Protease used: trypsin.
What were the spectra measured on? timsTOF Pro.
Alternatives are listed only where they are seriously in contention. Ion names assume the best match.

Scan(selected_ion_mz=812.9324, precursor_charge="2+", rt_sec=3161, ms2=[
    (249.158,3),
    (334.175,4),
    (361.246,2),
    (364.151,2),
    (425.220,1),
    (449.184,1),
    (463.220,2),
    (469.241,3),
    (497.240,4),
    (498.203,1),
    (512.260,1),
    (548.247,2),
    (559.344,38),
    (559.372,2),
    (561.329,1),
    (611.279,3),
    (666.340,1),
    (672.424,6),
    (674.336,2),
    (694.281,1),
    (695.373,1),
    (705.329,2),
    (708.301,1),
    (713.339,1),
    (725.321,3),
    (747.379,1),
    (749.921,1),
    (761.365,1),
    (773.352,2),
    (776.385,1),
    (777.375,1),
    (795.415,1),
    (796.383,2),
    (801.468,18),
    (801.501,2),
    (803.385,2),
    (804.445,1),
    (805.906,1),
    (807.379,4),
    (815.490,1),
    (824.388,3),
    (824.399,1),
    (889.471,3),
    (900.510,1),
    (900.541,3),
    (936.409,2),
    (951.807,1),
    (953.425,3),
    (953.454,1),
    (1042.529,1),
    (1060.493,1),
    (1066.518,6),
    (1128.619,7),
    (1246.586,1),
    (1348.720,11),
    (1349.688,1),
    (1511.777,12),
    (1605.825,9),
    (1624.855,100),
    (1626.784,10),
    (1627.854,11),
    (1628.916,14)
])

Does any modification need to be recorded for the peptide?
No, there is none to report.

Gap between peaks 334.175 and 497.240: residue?
Observed difference: 163.065. Matching residue: tyrosine (Y). Residue mass: 163.063.

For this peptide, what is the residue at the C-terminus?
Lysine, i.e. K.

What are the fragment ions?
361.246 -> y3 | 559.344 -> y5 | 672.424 -> y6 | 801.468 -> y7 | 900.541 -> y8 | 1128.619 -> y10 | 1348.720 -> y12 | 1511.777 -> y13 | 334.175 -> b3 | 497.240 -> b4 | 611.279 -> b5 | 725.321 -> b6 | 824.388 -> b7 | 953.425 -> b8 | 1066.518 -> b9 | 666.340 -> y12-NH3++ | 747.379 -> y13-H2O++ | 708.301 -> b6-NH3 | 807.379 -> b7-NH3 | 936.409 -> b8-NH3 | 1246.586 -> b11-H2O | 249.158 -> a2 | 469.241 -> a4 | 1624.855 -> p

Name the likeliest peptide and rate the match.
1) IYGYNNVEIPTTLK	99%

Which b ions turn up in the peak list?
b3, b4, b5, b6, b7, b8 and b9.